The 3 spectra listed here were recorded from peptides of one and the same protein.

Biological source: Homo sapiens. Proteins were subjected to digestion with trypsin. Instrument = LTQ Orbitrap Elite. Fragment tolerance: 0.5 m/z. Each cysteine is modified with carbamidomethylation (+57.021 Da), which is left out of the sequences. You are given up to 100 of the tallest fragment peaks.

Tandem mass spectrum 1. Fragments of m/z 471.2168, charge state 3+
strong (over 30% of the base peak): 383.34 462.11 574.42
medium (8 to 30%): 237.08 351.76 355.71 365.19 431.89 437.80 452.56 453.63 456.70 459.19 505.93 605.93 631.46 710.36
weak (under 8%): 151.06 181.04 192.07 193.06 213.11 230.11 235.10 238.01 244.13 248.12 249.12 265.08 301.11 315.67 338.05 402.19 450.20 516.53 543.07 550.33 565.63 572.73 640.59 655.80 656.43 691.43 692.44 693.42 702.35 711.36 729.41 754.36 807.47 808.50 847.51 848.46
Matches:
1. TYHYHCGVQDK[Label:2H(4)] [firm, 99%]
Annotation:
a2	237.08
b2	265.08
b5^2	351.76
y6^2	355.71
b3	402.19
b6^2	431.89
y10^3	437.80
y8^2	505.93
y5	550.33
y9^2	574.42
b10^2	631.46
y10^2	655.80
b5	702.35
y6	710.36
y6 iso1	711.36
y7	847.51
y7 iso1	848.46

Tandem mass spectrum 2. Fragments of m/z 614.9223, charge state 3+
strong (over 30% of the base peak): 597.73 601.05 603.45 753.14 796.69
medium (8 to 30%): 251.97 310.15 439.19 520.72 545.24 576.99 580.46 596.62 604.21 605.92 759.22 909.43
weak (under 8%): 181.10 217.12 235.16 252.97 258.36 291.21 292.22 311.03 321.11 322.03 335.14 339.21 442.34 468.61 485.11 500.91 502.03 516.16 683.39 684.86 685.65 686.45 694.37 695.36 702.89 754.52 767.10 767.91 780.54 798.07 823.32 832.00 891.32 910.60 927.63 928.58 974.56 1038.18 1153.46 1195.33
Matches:
1. NHSGNDER[Label:13C(6)]DEEDEER[Label:13C(6)] [firm, 99%]
Annotation:
b2-17	235.16
b2	251.97
y2	310.15
b3-18	321.11
y3	439.19
b9^2	516.16
y8^2	545.24
y14^3	576.99
b10^2	580.46
y5	683.39
b12^2	702.89
y12^2	753.14
y13^2	796.69
b14^2	832.00
y7-18	909.43
y7-18 iso1	910.60

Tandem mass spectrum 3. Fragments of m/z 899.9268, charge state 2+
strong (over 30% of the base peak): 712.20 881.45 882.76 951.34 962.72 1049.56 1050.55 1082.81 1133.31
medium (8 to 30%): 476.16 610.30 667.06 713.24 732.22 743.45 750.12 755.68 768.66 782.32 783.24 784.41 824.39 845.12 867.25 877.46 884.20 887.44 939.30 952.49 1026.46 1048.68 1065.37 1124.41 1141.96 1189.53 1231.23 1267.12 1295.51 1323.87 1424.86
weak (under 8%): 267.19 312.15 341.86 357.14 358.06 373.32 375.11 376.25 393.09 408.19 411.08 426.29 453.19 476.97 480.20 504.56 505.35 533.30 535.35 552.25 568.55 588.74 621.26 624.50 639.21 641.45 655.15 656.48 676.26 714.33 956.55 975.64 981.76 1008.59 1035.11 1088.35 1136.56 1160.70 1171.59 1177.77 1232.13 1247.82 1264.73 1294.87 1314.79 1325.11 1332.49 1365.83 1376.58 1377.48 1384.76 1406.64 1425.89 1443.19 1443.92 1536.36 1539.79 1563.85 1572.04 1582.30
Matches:
1. CTLCSQPGATIGCEIK[Label:2H(4)] [firm, 99%]
Annotation:
b3-18	357.14
y3-17	376.25
y3	393.09
y5	610.30
b6-18	732.22
b6	750.12
y7	824.39
y8-18	877.46
b8-17	887.44
y10	1049.56
y10 iso1	1050.55
y11-17	1160.70
b11-18	1171.59
y11	1177.77
b11	1189.53
y12	1264.73
y13	1424.86
y13 iso1	1425.89

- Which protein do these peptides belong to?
  PHD finger protein 6 (PHF6, Q8IWS0).

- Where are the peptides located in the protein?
  CTLCSQPGATIGCEIK (280-295), TYHYHCGVQDK (300-310), NHSGNDERDEEDEER (328-342).

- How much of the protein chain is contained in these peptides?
  12% of the sequence (42 out of 365 residues).